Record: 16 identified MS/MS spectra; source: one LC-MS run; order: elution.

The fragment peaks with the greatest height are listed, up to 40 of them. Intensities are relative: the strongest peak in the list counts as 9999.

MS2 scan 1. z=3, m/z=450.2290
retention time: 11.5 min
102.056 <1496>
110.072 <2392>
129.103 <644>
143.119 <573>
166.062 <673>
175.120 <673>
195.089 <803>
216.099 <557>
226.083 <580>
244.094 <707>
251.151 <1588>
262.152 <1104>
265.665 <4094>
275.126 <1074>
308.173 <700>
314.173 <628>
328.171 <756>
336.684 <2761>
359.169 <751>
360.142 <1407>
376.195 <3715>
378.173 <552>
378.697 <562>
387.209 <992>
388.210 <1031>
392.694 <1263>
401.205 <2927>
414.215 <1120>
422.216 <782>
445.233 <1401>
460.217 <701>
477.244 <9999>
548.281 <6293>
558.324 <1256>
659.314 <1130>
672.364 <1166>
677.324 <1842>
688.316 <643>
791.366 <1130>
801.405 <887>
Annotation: 175.12 = y_1+ | 262.15 = y_2+ | 376.20 = y_3+ | 477.24 = y_4+ | 548.28 = y_5+ | 677.32 = y_6+ | 791.37 = y_7+ | 251.15 = b_2+ | 388.21 = b_3+ | 445.23 = b_4+ | 672.36 = b_6+ | 336.68 = b_6++ | 801.41 = b_7+ | 401.21 = b_7++ | 359.17 = y_3-NH3+ | 460.22 = y_4-NH3+ | 659.31 = y_6-H2O+ | 328.17 = b_6-NH3++ | 392.69 = b_7-NH3++ | 195.09 = int. HG | 216.10 = int. TN | 226.08 = int. NE-H2O | 244.09 = int. NE | 275.13 = int. HH | 308.17 = int. HGI | 422.22 = int. HGIN | 102.06 = immonium E | 110.07 = immonium H
Interpretation: IHHGINEATNSR 99%
Formula: C55H89N21O19 | Bond coverage: 10 of 11 | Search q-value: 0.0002

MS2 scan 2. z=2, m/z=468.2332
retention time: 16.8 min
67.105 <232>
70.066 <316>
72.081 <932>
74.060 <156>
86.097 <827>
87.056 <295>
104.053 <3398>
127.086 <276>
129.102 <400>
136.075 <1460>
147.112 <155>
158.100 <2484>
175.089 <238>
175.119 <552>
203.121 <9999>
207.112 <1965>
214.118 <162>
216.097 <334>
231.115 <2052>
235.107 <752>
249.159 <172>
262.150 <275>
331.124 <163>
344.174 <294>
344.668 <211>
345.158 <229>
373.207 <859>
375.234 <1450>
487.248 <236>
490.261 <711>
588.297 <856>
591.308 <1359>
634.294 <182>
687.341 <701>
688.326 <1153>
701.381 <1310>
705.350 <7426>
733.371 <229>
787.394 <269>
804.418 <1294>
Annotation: 175.12 = y_1+ | 262.15 = y_2+ | 375.23 = y_3+ | 490.26 = y_4+ | 591.31 = y_5+ | 705.35 = y_6+ | 804.42 = y_7+ | 231.12 = b_2+ | 345.16 = b_3+ | 687.34 = y_6-H2O+ | 688.33 = y_6-NH3+ | 344.17 = y_6-H2O++ | 344.67 = y_6-NH3++ | 787.39 = y_7-NH3+ | 203.12 = a_2+ | 214.12 = int. VN | 216.10 = int. NT | 331.12 = int. NTD | 72.08 = immonium V | 74.06 = immonium T | 86.10 = immonium L/I | 87.06 = immonium N | 104.05 = immonium M
Interpretation: MVNTDLSR 99%
Formula: C37H66N12O14S | Bond coverage: 7 of 7 | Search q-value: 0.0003
Probable second peptide in the scan: AYITNPEK/2 at m/z 468.25, with 147.11 = y_1+ | 235.11 = b_2+ | 373.21 = y_3+ | 487.25 = y_4+ | 588.30 = y_5+ | 701.38 = y_6+

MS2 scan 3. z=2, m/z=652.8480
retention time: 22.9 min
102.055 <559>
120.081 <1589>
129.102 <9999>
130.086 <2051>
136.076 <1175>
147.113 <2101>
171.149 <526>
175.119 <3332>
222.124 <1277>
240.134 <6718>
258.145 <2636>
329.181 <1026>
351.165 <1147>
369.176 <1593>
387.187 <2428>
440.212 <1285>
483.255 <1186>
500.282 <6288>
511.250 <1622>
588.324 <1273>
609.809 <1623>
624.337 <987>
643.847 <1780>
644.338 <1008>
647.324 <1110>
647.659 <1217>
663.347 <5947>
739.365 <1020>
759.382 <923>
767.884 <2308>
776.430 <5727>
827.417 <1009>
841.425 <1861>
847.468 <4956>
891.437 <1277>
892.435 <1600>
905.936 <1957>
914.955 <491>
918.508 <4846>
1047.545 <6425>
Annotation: 175.12 = y_1+ | 500.28 = y_4+ | 663.35 = y_5+ | 776.43 = y_6+ | 847.47 = y_7+ | 918.51 = y_8+ | 1047.55 = y_9+ | 588.32 = y_10++ | 258.15 = b_2+ | 387.19 = b_3+ | 483.26 = y_4-NH3+ | 240.13 = b_2-H2O+ | 369.18 = b_3-H2O+ | 440.21 = b_4-H2O+ | 511.25 = b_5-H2O+ | 624.34 = b_6-H2O+ | 102.06 = a_1+ | 643.85 = prec-H2O++ | 644.34 = prec-NH3++ | 329.18 = int. KEA | 136.08 = immonium Y
Interpretation: EKEAALYPIDR 99%
Formula: C58H93N15O19 | Bond coverage: 8 of 10 | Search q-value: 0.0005

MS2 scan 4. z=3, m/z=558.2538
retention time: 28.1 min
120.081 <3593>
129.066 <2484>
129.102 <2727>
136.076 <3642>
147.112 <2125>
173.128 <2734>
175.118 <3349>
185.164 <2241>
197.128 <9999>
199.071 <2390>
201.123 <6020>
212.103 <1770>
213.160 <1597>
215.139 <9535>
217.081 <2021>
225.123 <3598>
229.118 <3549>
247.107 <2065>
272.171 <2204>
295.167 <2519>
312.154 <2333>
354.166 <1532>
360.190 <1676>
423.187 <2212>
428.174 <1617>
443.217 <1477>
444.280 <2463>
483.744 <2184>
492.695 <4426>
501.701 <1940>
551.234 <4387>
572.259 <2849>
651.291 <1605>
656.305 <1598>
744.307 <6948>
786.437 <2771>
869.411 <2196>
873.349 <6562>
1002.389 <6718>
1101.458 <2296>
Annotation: 175.12 = y_1+ | 443.22 = y_3+ | 572.26 = y_4+ | 744.31 = y_6+ | 873.35 = y_7+ | 1002.39 = y_8+ | 501.70 = y_8++ | 1101.46 = y_9+ | 551.23 = y_9++ | 651.29 = y_11++ | 428.17 = y_7-H2O++ | 492.70 = y_8-H2O++ | 225.12 = b_2-H2O+ | 354.17 = b_3-H2O+ | 215.14 = a_2+ | 173.13 = int. SL-CO | 185.16 = int. LV-CO | 199.07 = int. ES-H2O | 201.12 = int. SL | 213.16 = int. LV | 217.08 = int. ES | 229.12 = int. VE
Interpretation: EIESLVEEGDEMHR 99%
Formula: C68H109N19O28S | Bond coverage: 8 of 13 | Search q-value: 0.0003

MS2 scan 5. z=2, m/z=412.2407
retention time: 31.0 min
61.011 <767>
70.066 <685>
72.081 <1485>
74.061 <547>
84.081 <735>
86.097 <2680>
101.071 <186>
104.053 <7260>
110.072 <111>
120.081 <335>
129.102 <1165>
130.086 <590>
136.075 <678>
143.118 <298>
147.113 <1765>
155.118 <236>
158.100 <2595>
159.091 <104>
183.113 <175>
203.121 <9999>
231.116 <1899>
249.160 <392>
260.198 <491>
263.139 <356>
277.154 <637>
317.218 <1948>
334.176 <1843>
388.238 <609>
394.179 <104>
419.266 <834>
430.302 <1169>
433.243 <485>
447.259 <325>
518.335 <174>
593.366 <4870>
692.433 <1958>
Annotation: 147.11 = y_1+ | 260.20 = y_2+ | 317.22 = y_3+ | 430.30 = y_4+ | 593.37 = y_5+ | 692.43 = y_6+ | 231.12 = b_2+ | 394.18 = b_3+ | 129.10 = y_1-H2O+ | 130.09 = y_1-NH3+ | 203.12 = a_2+ | 249.16 = int. YL-CO | 263.14 = int. VY | 277.15 = int. YL | 334.18 = int. YLG | 433.24 = int. VYLG | 447.26 = int. YLGI | 72.08 = immonium V | 84.08 = immonium K-NH3 | 86.10 = immonium L/I | 104.05 = immonium M | 136.08 = immonium Y
Interpretation: MVYLGIK 98%
Formula: C39H66N8O9S | Bond coverage: 6 of 6 | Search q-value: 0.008

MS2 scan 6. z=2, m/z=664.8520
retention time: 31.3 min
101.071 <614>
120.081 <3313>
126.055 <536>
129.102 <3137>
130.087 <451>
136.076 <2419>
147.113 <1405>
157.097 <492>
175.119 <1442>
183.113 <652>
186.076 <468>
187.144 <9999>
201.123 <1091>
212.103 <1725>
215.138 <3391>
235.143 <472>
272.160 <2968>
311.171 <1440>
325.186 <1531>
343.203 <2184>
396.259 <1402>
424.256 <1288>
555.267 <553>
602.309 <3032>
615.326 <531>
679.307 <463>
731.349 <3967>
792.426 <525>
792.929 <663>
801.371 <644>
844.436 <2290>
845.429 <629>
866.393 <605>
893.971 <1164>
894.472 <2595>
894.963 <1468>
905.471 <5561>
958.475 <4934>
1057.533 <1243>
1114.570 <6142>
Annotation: 175.12 = y_1+ | 343.20 = y_3+ | 602.31 = y_5+ | 731.35 = y_6+ | 844.44 = y_7+ | 958.48 = y_8+ | 1057.53 = y_9+ | 1114.57 = y_10+ | 215.14 = b_2+ | 272.16 = b_3+ | 187.14 = a_2+ | 129.10 = int. GV-CO | 157.10 = int. GV
Interpretation: TIGVNLEC[Carbamidomethyl]VPAR 99%
Formula: C56H97N17O18S | Bond coverage: 8 of 11 | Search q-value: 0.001

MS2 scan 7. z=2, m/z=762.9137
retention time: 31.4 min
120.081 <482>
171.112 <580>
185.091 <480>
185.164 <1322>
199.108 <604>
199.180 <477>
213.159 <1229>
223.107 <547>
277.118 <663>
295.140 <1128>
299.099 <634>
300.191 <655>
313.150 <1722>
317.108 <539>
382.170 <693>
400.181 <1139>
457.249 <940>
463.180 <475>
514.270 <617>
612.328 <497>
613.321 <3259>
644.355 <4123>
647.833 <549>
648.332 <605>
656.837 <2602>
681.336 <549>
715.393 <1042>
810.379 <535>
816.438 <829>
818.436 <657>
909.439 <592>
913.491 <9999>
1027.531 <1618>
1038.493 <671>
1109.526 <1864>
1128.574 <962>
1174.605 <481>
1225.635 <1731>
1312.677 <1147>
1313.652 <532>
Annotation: 644.36 = y_6+ | 715.39 = y_7+ | 816.44 = y_8+ | 913.49 = y_9+ | 457.25 = y_9++ | 1027.53 = y_10+ | 514.27 = y_10++ | 1128.57 = y_11+ | 1225.64 = y_12+ | 613.32 = y_12++ | 1312.68 = y_13+ | 656.84 = y_13++ | 213.16 = b_2+ | 300.19 = b_3+ | 612.33 = b_6+ | 647.83 = y_13-H2O++ | 185.16 = a_2+ | 171.11 = int. PT-CO | 185.09 = int. SP | 199.11 = int. PT | 295.14 = int. PTN-H2O | 313.15 = int. PTN | 400.18 = int. SPTN | 648.33 = y_13-H2O++ 13C
Interpretation: LVSPTNPTAPAGMLR 99%
Formula: C66H113N19O20S | Bond coverage: 8 of 14 | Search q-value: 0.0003

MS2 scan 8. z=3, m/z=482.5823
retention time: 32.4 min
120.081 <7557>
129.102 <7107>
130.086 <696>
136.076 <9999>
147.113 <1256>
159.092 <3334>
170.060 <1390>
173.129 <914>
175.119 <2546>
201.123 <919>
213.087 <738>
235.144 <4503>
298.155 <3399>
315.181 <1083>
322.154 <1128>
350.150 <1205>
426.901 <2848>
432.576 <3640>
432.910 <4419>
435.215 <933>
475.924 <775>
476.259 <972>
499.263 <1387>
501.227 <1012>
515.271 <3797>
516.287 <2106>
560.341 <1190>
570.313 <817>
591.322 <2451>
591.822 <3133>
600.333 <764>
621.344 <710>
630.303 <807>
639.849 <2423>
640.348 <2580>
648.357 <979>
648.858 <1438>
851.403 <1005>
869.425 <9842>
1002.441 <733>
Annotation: 175.12 = y_1+ | 515.27 = y_4+ | 630.30 = y_5+ | 869.43 = y_8+ | 435.22 = y_8++ | 499.26 = y_9++ | 235.14 = a_2+ | 136.08 = immonium Y | 159.09 = immonium W
Interpretation: VYWKPAADGPWR 90%
Formula: C70H96N18O16 | Bond coverage: 5 of 11 | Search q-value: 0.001

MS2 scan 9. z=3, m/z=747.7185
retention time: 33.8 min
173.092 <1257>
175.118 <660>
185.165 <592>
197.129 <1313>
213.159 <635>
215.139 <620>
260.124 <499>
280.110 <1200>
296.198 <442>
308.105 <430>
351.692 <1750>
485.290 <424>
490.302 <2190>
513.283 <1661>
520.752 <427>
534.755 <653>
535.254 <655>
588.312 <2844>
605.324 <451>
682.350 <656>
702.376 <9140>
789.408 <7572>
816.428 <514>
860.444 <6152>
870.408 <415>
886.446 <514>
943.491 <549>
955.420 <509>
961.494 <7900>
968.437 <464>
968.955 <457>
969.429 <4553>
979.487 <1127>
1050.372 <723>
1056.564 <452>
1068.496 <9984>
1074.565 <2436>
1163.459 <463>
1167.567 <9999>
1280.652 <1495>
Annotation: 175.12 = y_1+ | 490.30 = y_4+ | 605.32 = y_5+ | 702.38 = y_6+ | 351.69 = y_6++ | 789.41 = y_7+ | 860.44 = y_8+ | 961.49 = y_9+ | 213.16 = b_2+ | 513.28 = b_4+ | 969.43 = b_8+ | 1068.50 = b_9+ | 534.76 = b_9++ | 1167.57 = b_10+ | 1280.65 = b_11+ | 943.49 = y_9-H2O+ | 1056.56 = y_10-H2O+ | 682.35 = b_12-H2O++ | 185.17 = a_2+ | 485.29 = a_4+ | 173.09 = int. TA | 197.13 = int. IT-H2O | 215.14 = int. IT | 260.12 = int. TAS | 535.25 = b_9++ 13C
Interpretation: VIYHPDEDVVITASPDTTIR 99%
Formula: C99H157N25O34 | Bond coverage: 12 of 19 | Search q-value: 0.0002

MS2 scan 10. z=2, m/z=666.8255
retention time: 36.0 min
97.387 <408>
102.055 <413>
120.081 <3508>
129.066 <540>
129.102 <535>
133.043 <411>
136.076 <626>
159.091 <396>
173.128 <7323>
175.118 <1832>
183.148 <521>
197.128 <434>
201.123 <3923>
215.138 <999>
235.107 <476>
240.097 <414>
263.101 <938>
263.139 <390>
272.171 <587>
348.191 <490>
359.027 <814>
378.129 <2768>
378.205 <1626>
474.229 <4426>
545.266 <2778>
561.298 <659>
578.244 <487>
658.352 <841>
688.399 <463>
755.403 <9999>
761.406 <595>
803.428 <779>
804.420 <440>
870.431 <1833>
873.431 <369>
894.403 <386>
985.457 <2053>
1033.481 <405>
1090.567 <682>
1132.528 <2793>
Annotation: 175.12 = y_1+ | 474.23 = y_4+ | 545.27 = y_5+ | 658.35 = y_6+ | 755.40 = y_7+ | 378.21 = y_7++ | 870.43 = y_8+ | 985.46 = y_9+ | 1132.53 = y_10+ | 201.12 = b_2+ | 348.19 = b_3+ | 578.24 = b_5+ | 173.13 = a_2+ | 235.11 = int. FD-CO | 263.10 = int. FD | 378.13 = int. FDD | 120.08 = immonium F
Interpretation: SIFDDPIAPSDR 99%
Formula: C58H89N15O21 | Bond coverage: 8 of 11 | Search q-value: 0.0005

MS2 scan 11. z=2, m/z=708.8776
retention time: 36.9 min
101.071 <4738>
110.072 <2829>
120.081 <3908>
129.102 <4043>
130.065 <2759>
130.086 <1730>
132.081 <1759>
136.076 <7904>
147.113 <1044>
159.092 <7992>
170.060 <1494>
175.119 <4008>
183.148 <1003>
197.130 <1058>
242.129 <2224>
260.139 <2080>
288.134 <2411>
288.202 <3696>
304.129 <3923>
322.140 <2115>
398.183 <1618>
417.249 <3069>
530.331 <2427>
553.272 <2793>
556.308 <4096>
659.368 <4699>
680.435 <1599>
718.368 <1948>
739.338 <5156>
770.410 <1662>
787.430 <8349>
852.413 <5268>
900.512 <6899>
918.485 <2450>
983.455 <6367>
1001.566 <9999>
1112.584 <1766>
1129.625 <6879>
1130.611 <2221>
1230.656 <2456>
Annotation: 175.12 = y_1+ | 288.20 = y_2+ | 417.25 = y_3+ | 530.33 = y_4+ | 659.37 = y_5+ | 787.43 = y_6+ | 900.51 = y_7+ | 1001.57 = y_8+ | 1129.63 = y_9+ | 1230.66 = y_10+ | 288.13 = b_2+ | 770.41 = y_6-NH3+ | 1112.58 = y_9-NH3+ | 556.31 = y_9-H2O++ | 398.18 = b_3-H2O+ | 260.14 = a_2+ | 101.07 = immonium Q | 159.09 = immonium W
Interpretation: WTQTLQELEIR 99%
Formula: C63H101N17O20 | Bond coverage: 10 of 10 | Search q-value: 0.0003

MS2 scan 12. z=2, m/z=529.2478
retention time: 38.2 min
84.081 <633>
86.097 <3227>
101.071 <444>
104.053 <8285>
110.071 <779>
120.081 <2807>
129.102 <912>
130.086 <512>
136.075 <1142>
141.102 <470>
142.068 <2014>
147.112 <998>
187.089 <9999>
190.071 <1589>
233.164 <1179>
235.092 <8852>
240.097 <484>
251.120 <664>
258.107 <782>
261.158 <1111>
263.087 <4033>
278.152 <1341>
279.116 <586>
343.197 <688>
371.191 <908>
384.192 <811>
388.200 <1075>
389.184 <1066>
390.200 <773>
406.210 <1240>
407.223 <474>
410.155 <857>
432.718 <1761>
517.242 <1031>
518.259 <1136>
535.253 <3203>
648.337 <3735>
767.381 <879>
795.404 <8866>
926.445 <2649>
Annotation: 147.11 = y_1+ | 278.15 = y_2+ | 406.21 = y_3+ | 535.25 = y_4+ | 648.34 = y_5+ | 795.40 = y_6+ | 926.45 = y_7+ | 263.09 = b_2+ | 410.16 = b_3+ | 129.10 = y_1-H2O+ | 130.09 = y_1-NH3+ | 388.20 = y_3-H2O+ | 389.18 = y_3-NH3+ | 517.24 = y_4-H2O+ | 235.09 = a_2+ | 233.16 = int. FL-CO | 240.10 = int. EQ-H2O | 251.12 = int. MF-CO | 258.11 = int. EQ | 261.16 = int. FL | 279.12 = int. MF | 371.19 = int. LEQ | 390.20 = int. FLE | 518.26 = int. FLEQ | 84.08 = immonium K-NH3 | 86.10 = immonium L/I | 101.07 = immonium Q | 104.05 = immonium M | 120.08 = immonium F
Interpretation: MMFLEQMK 99%
Formula: C46H76N10O12S3 | Bond coverage: 7 of 7 | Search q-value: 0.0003

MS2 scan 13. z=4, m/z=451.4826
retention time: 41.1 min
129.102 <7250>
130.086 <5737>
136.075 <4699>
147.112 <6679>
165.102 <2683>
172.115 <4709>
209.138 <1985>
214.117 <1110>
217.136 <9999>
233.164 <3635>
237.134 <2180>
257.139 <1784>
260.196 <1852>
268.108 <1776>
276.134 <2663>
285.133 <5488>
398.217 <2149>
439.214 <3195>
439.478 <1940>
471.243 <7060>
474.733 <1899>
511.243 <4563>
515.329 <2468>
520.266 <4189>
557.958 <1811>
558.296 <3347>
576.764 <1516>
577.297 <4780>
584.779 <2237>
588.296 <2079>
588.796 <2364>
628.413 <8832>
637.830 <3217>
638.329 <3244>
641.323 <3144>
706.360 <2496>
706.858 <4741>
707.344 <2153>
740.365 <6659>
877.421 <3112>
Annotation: 147.11 = y_1+ | 260.20 = y_2+ | 577.30 = y_5+ | 740.37 = y_6+ | 877.42 = y_7+ | 439.21 = y_7++ | 474.73 = y_8++ | 588.30 = y_10++ | 637.83 = y_11++ | 706.36 = y_12++ | 471.24 = y_12+++ | 520.27 = y_13+++ | 557.96 = y_14+++ | 129.10 = y_1-H2O+ | 130.09 = y_1-NH3+ | 511.24 = b_4-H2O+ | 217.14 = a_2+ | 209.14 = int. HV-CO | 214.12 = int. VN | 237.13 = int. HV | 257.14 = int. FH-CO | 285.13 = int. FH | 398.22 = int. LFH | 136.08 = immonium Y | 558.30 = y_14+++ 13C | 588.80 = y_10++ 13C | 638.33 = y_11++ 13C
Interpretation: MLFHVNLAHYGEMIK 99%
Formula: C83H127N21O20S2 | Bond coverage: 11 of 14 | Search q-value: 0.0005

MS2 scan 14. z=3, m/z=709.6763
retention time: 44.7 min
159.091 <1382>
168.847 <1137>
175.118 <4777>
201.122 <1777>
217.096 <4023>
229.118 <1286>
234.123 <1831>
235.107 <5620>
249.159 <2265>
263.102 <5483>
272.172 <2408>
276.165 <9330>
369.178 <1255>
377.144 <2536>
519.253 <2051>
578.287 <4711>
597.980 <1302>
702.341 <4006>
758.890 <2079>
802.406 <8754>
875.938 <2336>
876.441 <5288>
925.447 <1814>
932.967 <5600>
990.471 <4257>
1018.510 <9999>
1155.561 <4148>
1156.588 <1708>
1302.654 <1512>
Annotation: 175.12 = y_1+ | 276.17 = y_2+ | 519.25 = y_4+ | 1018.51 = y_9+ | 1155.56 = y_10+ | 578.29 = y_10++ | 1302.65 = y_11+ | 702.34 = y_12++ | 758.89 = y_13++ | 802.41 = y_14++ | 875.94 = y_15++ | 932.97 = y_16++ | 990.47 = y_17++ | 263.10 = b_2+ | 377.14 = b_3+ | 235.11 = a_2+ | 201.12 = int. SI
Interpretation: FDNFSITFHGSELLQDTR 99%
Formula: C95H139N25O31 | Bond coverage: 12 of 17 | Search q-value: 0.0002

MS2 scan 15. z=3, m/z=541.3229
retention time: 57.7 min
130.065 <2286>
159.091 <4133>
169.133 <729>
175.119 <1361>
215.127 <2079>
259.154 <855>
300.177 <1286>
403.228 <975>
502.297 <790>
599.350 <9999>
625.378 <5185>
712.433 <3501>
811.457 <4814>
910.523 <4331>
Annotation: 175.12 = y_1+ | 403.23 = y_3+ | 502.30 = y_4+ | 599.35 = y_5+ | 300.18 = y_5++ | 712.43 = y_6+ | 625.38 = b_5+ | 811.46 = b_6+ | 910.52 = b_7+ | 159.09 = immonium W
Interpretation: RNLLQWVLPVIDR 99%
Formula: C75H124N22O18 | Bond coverage: 7 of 12 | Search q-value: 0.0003

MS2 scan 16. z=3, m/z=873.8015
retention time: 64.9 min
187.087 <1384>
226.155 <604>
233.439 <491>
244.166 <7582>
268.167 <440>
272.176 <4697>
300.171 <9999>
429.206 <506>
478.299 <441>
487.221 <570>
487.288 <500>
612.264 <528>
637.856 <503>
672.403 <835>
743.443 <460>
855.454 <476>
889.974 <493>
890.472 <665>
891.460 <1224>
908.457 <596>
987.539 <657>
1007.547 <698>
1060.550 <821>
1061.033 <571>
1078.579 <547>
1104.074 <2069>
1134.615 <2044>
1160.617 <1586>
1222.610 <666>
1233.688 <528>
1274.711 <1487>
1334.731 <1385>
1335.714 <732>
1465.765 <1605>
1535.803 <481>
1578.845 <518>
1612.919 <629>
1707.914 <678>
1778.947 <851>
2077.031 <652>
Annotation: 244.17 = y_2+ | 487.29 = y_4+ | 987.54 = y_9+ | 1134.62 = y_10+ | 1233.69 = y_11+ | 1334.73 = y_12+ | 1465.77 = y_13+ | 1578.85 = y_14+ | 1707.91 = y_15+ | 1778.95 = y_16+ | 889.97 = y_16++ | 1060.55 = y_20++ | 1104.07 = y_21++ | 1160.62 = y_22++ | 300.17 = b_2+ | 226.16 = y_2-H2O+ | 272.18 = a_2+ | 890.47 = y_16++ 13C
Interpretation: IWISNGGIAEIMTVFAQTSIKDPK 99%
Formula: C119H191N29O35S | Bond coverage: 13 of 23 | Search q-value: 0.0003

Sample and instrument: Comparative proteomics of salivary glands from two phytophagous stink bugs, the invasive brown marmorated stink bug and the native southern green stink bug, to characterise salivary proteins potentially involved in plant-insect interactions. Salivary glands were dissected from mature females of each species and analysed by LC-MS/MS. Proteins were proteolysed with trypsin. Mass spectrometer: Q Exactive Plus.